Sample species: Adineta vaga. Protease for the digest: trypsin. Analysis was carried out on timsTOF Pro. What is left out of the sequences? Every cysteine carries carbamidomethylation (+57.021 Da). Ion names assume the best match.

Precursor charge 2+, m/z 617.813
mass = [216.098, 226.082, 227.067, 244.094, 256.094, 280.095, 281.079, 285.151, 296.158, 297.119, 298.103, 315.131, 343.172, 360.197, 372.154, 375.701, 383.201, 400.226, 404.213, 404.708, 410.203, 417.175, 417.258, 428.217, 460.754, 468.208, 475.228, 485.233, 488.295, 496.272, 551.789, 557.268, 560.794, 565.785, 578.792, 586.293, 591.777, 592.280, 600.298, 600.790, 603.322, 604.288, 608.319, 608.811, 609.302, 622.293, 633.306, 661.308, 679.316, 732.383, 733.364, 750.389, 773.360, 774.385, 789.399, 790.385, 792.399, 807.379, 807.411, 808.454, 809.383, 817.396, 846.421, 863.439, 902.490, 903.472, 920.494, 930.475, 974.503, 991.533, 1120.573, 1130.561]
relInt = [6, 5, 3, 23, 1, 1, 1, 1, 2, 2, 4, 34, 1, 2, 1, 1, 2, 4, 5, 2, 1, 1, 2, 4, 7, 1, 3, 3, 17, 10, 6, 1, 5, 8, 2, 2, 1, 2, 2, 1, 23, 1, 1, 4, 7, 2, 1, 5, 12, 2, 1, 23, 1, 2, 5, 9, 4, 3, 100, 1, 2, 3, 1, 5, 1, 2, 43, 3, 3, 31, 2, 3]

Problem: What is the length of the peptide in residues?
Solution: 11 residues long.

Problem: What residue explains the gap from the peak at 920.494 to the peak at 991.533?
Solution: Measured gap 71.039 versus residue mass 71.037: a match to alanine (A).

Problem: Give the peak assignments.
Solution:
807.411: y7
920.494: y8
315.131: b3
991.533: y9
603.322: y5
750.389: y6
244.094: b2
488.295: y4
496.272: y9++
790.385: y7-NH3
460.754: y8++
609.302: parent-NH3++
551.789: y10-H2O++
216.098: a2
226.082: b2-H2O
404.213: y7++
560.794: y10++
789.399: y7-H2O
298.103: b3-NH3
608.811: parent-H2O++
400.226: y3-NH3
428.217: b4
974.503: y9-NH3
227.067: b2-NH3
485.233: b5
417.258: y3
586.293: y5-NH3
1120.573: y10
297.119: b3-H2O
903.472: y8-NH3
732.383: y6-H2O
375.701: y6++
733.364: y6-NH3
468.208: b5-NH3
902.490: y8-H2O
410.203: b4-H2O

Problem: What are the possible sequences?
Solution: NEALGFDANRK (0.99)

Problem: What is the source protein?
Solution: Lamin (IZO911_LOCUS12704, A0A818G073, Adineta steineri), residues 147 to 157 (not unique: other genes encoding it, 5).

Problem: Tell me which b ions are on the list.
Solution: b2, b3, b4 and b5.

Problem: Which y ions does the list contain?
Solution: y3, y4, y5, y6, y7, y8, y9 and y10.